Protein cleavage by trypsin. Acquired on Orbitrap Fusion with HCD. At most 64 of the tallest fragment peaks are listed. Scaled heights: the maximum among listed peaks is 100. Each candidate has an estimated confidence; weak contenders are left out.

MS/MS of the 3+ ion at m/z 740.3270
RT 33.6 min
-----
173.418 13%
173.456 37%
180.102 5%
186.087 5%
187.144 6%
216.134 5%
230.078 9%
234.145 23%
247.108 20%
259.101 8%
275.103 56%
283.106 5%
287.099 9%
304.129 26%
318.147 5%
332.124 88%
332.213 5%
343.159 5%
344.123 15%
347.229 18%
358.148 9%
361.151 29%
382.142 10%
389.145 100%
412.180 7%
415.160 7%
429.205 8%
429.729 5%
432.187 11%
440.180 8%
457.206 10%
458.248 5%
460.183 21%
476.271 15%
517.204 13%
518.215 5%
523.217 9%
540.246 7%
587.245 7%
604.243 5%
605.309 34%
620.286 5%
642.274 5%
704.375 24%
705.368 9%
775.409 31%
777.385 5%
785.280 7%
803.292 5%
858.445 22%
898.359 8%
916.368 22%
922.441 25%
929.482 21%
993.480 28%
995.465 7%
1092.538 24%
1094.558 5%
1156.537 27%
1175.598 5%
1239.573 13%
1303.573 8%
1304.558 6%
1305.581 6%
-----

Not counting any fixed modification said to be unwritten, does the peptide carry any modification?
Affirmative: cyclisation to pyroglutamate on the N-terminus, oxidation on M11 and oxidation on M14.

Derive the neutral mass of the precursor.
Taking the proton mass 1.00728 off the m/z and then multiplying by 3 gives 2217.959 Da.

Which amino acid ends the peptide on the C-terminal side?
The residue is lysine (K).

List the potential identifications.
[Gln->pyro-Glu]-QYGGAGGDNLM[Oxidation]YAM[Oxidation]AVEELSK
How sure: firm

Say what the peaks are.
389.145 [b4], 332.124 [b3], 275.103 [b2], 605.309 [y5], 775.409 [y7], 361.151 [a4], 993.480 [y9], 1156.537 [y10], 304.129 [a3], 922.441 [y8], 704.375 [y6], 234.145 [y2], 916.368 [b10], 460.183 [b5], 247.108 [a2], 347.229 [y3], 476.271 [y4], 517.204 [b6], 432.187 [a5], 382.142 [int. M[Oxidation]YA], 230.078 [int. DN], 287.099 [int. GDN], 1303.573 [y11], 898.359 [b10-18], 785.280 [b9-18], 216.134 [y2-18], 343.159 [int. DNL], 803.292 [b9], 318.147 [int. M[Oxidation]AV], 186.087 [int. GGA]

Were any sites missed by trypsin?
Zero missed sites.

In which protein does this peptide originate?
Acyl-CoA dehydrogenase, C-terminal domain protein (bcd2, D5RDU9), residues 58 to 78.

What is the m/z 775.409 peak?
Identity of m/z 775.409: y7 - the last 7 residues (AVEELSK), charge 1+.